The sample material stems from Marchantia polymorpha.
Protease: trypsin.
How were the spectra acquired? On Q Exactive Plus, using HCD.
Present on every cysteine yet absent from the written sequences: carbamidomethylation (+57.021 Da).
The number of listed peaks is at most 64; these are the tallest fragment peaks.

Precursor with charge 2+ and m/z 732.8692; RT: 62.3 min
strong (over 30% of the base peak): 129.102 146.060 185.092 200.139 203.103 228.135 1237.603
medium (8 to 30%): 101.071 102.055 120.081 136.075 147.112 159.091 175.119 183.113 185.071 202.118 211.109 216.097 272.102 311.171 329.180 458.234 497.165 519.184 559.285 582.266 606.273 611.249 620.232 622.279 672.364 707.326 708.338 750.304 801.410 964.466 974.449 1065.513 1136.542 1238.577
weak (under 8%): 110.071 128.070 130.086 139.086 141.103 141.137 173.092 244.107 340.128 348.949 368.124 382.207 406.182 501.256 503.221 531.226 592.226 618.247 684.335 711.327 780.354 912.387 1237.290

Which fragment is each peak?
  175.12 y1 +R
  458.23 y4 +PAD
  559.29 y5 +T
  672.36 y6 +L
  801.41 y7 +E
  964.47 y8 +Y
  1065.51 y9 +T
  1136.54 y10 +A
  1237.60 y11 +T
  228.14 b2 +NI
  329.18 b3 +T
  211.11 b2-NH3
  311.17 b3-H2O
  382.21 b4-H2O
  200.14 a2
  102.06 E immonium
  136.08 Y immonium

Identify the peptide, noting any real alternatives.
NITATYELTPADR (0.99)

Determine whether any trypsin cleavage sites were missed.
None.

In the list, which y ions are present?
y1, y4, y5, y6, y7, y8, y9, y10 and y11.

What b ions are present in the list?
b2 and b3.

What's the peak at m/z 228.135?
m/z 228.135 = b2; the first 2 residues (NI), charge 1+.